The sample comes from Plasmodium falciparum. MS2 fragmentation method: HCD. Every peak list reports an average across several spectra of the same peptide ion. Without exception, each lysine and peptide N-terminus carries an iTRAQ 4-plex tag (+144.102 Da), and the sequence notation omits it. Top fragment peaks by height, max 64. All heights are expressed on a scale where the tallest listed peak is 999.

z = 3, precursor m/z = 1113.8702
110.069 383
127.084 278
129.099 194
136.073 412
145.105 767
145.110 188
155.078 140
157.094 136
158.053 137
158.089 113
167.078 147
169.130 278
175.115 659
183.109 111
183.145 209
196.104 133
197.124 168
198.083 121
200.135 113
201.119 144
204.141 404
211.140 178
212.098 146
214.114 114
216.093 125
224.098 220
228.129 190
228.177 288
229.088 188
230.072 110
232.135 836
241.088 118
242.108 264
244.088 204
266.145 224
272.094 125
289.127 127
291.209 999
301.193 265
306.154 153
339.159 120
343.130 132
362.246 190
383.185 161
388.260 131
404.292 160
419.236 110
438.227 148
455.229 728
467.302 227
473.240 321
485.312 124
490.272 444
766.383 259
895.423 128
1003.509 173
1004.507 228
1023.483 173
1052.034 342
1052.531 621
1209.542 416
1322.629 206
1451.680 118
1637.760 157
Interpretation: SPGS(ph)PVGEGTGSPPKWQIGEQEFEALMR [fair]; SPGSPVGEGTGS(ph)PPKWQIGEQEFEALMR [speculative]; SPGSPVGEGT(ph)GSPPKWQIGEQEFEALMR [speculative]
The peaks do not settle the modification site.
What each peak is (first sequence): 127.08 is int PG-CO; 129.10 is int VG-CO; 145.11 is whole tag; 155.08 is int PG; 157.09 is int VG; 158.09 is y1-NH3; 169.13 is int PV-CO; 175.12 is y1; 197.12 is int PV; 198.08 is int GTG-H2O; 204.14 is a1; 216.09 is int GTG; 224.10 is int GSP-H2O; 232.14 is b1; 242.11 is int GSP; 244.09 is int GEG; 289.13 is y2-NH3; 301.19 is a2; 306.15 is y2; 339.16 is int GSPP; 383.19 is int PVGE; 419.24 is y3; 455.23 is b4-H3PO4; 467.30 is int PPK; 473.24 is y4-NH3; 490.27 is y4; 766.38 is y6; 895.42 is y7; 1003.51 is y15 2+; 1023.48 is y8; 1052.03 is y16 2+; 1052.53 is y16 2+ 13C; 1209.54 is y10; 1322.63 is y11